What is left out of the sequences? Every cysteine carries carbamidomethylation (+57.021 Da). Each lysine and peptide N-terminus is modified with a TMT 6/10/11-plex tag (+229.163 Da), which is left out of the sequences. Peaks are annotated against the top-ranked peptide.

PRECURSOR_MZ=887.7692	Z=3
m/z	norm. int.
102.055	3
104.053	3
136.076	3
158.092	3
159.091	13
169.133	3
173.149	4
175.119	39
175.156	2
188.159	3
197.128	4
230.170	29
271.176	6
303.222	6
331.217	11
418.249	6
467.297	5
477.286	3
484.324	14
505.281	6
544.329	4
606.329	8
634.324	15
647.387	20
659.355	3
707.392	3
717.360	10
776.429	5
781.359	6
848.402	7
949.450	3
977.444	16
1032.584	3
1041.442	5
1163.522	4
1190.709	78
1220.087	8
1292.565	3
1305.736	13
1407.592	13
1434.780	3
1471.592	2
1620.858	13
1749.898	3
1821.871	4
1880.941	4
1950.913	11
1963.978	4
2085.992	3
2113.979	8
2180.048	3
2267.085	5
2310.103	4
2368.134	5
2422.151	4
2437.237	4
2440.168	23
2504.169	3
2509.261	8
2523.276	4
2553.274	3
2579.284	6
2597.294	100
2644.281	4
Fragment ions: 175.119 y1 | 484.324 y4 | 647.387 y5 | 776.429 y6 | 1190.709 y8 | 1305.736 y9 | 1434.780 y10 | 1620.858 y11 | 1749.898 y12 | 1880.941 y13 | 331.217 b1 | 418.249 b2 | 505.281 b3 | 634.324 b4 | 781.359 b5 | 1041.442 b7 | 1471.592 b10 | 158.092 y1-NH3 | 271.176 y2-NH3 | 467.297 y4-NH3 | 1963.978 y14-CH4SO | 2180.048 y16-CH4SO | 2267.085 y17-CH4SO | 717.360 b5-CH4SO | 848.402 b6-CH4SO | 977.444 b7-CH4SO | 1163.522 b8-CH4SO | 1292.565 b9-CH4SO | 1407.592 b10-CH4SO | 1821.871 b12-CH4SO | 1950.913 b13-CH4SO | 2113.979 b14-CH4SO | 2310.103 b16-CH4SO | 303.222 a1 | 477.286 a3 | 606.329 a4 | 169.133 int. PV-CO | 197.128 int. PV | 544.329 int. GKE | 659.355 int. EDGK | 707.392 int. GKEY | 102.055 imm E | 104.053 imm M | 136.076 imm Y | 159.091 imm W | 230.170 whole tag
Rank 1: TSSEM(+15.99)MEWEDGKEYPVIR (near certain)
PTMs: oxidation on M5
Explained intensity: 70%
Bond coverage: 14 of 17
From protein: Large ribosomal subunit protein bL31B (rpmE2, P66195)
Species: Staphylococcus aureus
Precursor neutral mass: 2660.286 Da
Stretches of unproven order: G11-K12, P15-I17

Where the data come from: The sample was obtained from Staphylococcus aureus. The sample: tmt mix: ticagrelor doses and temperatures (2D thermal proteome profiling). Proteins were digested with trypsin. The measurements were made on Q Exactive.